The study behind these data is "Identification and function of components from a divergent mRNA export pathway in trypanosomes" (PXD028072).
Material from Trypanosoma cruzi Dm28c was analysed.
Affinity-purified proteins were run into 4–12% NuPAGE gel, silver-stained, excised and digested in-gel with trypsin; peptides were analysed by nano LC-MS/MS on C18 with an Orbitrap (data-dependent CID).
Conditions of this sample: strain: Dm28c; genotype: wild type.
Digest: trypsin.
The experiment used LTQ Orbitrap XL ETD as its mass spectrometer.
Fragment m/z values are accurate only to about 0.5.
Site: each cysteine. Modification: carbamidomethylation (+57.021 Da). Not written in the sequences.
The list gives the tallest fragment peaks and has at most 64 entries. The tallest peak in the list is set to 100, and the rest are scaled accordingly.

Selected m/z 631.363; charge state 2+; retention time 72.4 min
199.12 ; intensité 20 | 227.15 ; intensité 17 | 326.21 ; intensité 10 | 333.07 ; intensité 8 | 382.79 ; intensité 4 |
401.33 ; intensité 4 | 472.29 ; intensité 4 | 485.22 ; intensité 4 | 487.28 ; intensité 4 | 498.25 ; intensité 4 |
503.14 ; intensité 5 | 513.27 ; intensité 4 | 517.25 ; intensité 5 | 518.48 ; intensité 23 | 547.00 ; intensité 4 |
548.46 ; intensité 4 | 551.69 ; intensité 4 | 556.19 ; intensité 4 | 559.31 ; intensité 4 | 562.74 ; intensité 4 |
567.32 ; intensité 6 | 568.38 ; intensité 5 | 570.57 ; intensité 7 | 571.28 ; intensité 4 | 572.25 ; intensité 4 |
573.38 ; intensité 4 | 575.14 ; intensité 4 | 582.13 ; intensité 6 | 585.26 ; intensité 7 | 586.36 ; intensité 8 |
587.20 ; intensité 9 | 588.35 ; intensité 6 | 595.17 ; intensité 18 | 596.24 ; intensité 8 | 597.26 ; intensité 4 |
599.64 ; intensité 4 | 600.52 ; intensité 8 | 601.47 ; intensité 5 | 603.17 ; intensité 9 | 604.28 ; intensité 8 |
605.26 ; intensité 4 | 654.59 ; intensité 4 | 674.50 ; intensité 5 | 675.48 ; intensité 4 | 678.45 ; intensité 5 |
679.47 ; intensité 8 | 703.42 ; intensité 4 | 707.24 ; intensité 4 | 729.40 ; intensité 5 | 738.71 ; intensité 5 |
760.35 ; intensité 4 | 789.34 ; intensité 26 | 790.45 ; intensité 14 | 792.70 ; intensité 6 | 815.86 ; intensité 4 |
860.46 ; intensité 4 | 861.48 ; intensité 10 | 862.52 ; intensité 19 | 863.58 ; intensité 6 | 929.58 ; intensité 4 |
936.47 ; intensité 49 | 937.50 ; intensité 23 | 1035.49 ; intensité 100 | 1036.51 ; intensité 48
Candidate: LIVFDDLLWK
Probability correct: 99%
Modifications: none
Theoretical neutral mass: 1260.7118 Da
Explained intensity: 57%
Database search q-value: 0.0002
Stretches of unproven order: W9-K10
Marked peaks: 199.12 -> a2 | 227.15 -> b2 | 326.21 -> b3 | 333.07 -> y2 | 518.48 -> y8^2+ | 559.31 -> y4 | 588.35 -> b5 | 674.50 -> y5 | 703.42 -> b6 | 789.34 -> y6 | 790.45 -> y6 13C | 929.58 -> b8 | 936.47 -> y7 | 937.50 -> y7 13C | 1035.49 -> y8 | 1036.51 -> y8 13C